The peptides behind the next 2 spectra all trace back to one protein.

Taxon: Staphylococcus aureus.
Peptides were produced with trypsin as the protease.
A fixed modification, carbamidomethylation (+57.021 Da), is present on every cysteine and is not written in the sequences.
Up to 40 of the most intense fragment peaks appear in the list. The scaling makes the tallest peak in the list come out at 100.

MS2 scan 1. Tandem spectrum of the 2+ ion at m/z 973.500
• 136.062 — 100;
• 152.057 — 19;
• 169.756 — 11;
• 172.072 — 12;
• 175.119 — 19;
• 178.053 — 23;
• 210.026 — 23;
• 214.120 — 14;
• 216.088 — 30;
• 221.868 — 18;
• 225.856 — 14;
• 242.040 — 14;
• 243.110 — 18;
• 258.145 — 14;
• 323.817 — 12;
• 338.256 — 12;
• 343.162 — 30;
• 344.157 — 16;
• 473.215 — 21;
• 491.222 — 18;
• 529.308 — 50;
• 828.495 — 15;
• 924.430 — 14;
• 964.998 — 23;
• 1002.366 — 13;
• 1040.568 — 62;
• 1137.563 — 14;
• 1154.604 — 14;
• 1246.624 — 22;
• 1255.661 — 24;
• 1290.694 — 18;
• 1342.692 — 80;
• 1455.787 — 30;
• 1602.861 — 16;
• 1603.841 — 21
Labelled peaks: 172.072 is b2, 175.119 is y1, 243.110 is b3, 258.145 is int KE, 344.157 is b4, 473.215 is b5-18, 491.222 is b5, 529.308 is y4, 828.495 is y7, 964.998 is p-17^2+, 1040.568 is y9, 1154.604 is y10, 1255.661 is y11, 1342.692 is y12, 1455.787 is y13, 1602.861 is y14
Putative IDs:
1. NGATFISTNPDVSIPKER [confident]

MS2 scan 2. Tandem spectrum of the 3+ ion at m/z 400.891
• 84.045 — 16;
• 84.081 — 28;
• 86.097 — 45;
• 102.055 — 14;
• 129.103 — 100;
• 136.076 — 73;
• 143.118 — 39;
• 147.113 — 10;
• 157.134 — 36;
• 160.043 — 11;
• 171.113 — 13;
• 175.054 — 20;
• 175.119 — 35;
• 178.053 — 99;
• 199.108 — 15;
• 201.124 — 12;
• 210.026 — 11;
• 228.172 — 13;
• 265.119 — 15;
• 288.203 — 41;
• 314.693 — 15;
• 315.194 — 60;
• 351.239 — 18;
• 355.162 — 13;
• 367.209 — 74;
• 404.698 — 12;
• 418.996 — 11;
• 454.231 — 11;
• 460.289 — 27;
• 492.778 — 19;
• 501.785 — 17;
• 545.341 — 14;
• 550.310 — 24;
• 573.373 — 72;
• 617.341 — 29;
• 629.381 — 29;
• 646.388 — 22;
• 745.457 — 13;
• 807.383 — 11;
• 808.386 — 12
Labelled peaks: 84.045 is imm(E-18), 84.081 is imm(K-17), 86.097 is imm(L/I), 102.055 is imm(E), 171.113 is a2, 175.119 is y1, 199.108 is b2, 288.203 is y2, 314.693 is y5-18^2+, 355.162 is int PEQ, 367.209 is y9^3+, 454.231 is int PEQV, 492.778 is y8-18^2+, 501.785 is y8^2+, 545.341 is y4, 550.310 is y9^2+, 646.388 is y5, 745.457 is y6
Putative IDs:
1. TPEQVTEKLR [confident]

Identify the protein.
Acid sugar phosphatase (nagD, Q99VE8).

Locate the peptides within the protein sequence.
TPEQVTEKLR (49-58), NGATFISTNPDVSIPKER (139-156).

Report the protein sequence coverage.
Sequence coverage is 11% (28 of 259 residues).